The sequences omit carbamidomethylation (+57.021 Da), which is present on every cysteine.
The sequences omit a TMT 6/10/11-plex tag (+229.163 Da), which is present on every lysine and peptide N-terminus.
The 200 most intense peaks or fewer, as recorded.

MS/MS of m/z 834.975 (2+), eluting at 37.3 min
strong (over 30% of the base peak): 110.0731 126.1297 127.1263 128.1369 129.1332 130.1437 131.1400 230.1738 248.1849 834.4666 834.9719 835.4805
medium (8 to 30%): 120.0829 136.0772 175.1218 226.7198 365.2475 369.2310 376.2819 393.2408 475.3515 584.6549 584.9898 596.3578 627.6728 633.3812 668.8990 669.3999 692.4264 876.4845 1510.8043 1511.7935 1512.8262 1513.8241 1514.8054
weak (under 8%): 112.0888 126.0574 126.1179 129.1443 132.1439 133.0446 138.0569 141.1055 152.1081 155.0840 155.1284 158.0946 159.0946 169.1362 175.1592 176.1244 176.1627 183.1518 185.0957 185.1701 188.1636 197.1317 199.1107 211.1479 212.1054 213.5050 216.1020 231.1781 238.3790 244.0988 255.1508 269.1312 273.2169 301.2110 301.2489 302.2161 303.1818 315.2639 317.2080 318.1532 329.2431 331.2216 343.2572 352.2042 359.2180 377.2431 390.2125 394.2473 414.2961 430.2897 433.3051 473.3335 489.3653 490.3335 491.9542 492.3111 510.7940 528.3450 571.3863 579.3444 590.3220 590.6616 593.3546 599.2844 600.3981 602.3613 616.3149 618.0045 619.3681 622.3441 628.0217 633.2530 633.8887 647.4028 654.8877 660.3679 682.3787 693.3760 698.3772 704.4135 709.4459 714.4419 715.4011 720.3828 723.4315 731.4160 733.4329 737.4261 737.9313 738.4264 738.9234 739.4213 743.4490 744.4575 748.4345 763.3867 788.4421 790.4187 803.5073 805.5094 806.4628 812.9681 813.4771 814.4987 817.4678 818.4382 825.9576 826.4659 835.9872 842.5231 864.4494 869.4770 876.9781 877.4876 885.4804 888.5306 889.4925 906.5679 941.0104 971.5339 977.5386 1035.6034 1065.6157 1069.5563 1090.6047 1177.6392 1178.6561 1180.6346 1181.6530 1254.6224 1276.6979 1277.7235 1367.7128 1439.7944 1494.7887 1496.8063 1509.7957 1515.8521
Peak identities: 175.1218 = y1+ +R, 303.1818 = y2+ +Q, 390.2125 = y3+ +S, 616.3149 = y5+ +PE, 763.3867 = y6+ +F, 864.4494 = y7+ +T, 977.5386 = y8+ +L, 1090.6047 = y9+ +L, 1177.6392 = y10+ +S, 1276.6979 = y11+ +V, 393.2408 = b1+ +Y, 492.3111 = b2+ +V, 579.3444 = b3+ +S, 692.4264 = b4+ +L, 805.5094 = b5+ +L, 906.5679 = b6+ +T, 158.0946 = y1-NH3+, 599.2844 = y5-NH3+, 365.2475 = a1+, 825.9576 = precursor-H2O++, 826.4659 = precursor-NH3++, 834.9719 = precursor++, 112.0888 = immonium R-NH3, 120.0829 = immonium F, 136.0772 = immonium Y, 230.1738 = whole tag, 126.1179 = tag reporter, 126.1297 = tag reporter, 127.1263 = tag reporter, 128.1369 = tag reporter, 129.1332 = tag reporter, 129.1443 = tag reporter, 130.1437 = tag reporter, 131.1400 = tag reporter, 132.1439 = tag reporter M+1, 176.1244 = y1+ M+1, 231.1781 = whole tag M+1, 394.2473 = b1+ M+1, 835.4805 = precursor++ M+1, 835.9872 = precursor++ M+2, 1178.6561 = y10+ M+1
Proposed peptide: YVSLLTFPESQR, 0.99
Calculated mass: 1667.9086 Da | Share of listed intensity explained: 55%

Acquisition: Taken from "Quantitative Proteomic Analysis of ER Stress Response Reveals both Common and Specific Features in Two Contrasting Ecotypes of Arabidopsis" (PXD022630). The sample originates from Arabidopsis thaliana. Proteins were subjected to digestion with trypsin. MS/MS on Q Exactive, fragmentation by HCD.